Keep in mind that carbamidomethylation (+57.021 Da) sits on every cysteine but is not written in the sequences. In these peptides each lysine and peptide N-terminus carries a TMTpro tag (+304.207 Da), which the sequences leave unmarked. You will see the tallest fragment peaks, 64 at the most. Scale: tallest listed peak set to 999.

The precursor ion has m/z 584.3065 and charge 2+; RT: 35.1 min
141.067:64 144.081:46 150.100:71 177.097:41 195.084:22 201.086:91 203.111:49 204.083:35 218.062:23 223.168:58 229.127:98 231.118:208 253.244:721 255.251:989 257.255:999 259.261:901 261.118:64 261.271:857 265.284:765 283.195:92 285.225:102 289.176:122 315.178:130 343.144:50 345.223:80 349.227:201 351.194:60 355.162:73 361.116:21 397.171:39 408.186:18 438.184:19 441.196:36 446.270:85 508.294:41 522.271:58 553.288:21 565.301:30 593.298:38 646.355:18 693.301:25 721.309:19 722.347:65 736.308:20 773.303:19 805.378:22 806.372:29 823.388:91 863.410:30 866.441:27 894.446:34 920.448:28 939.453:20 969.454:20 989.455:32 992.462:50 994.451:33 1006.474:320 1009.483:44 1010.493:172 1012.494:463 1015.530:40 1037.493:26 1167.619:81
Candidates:
1) GCAETAVR: 90%
Mods: only the fixed ones | Chemical formula: C41[13C]7H83N13[15N]2O16S | Backbone bonds with an ion: 6 of 7 | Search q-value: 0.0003
Annotation:
345.223  y3
446.270  y4
522.271  b2
565.301  a3
593.298  b3
646.355  y6
722.347  b4
805.378  b5-H2O
806.372  y7
823.388  b5
894.446  b6

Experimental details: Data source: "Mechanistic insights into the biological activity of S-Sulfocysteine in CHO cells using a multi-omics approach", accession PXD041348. The sample is from Cricetulus griseus. Experimental condition: run type: fraction series; strain: CHO-K1 GS; material: cells; extract: tryptic peptides, high pH reversed-phase fraction; fraction: fraction 1. The sample was digested using trypsin. Spectrometer: timsTOF Pro.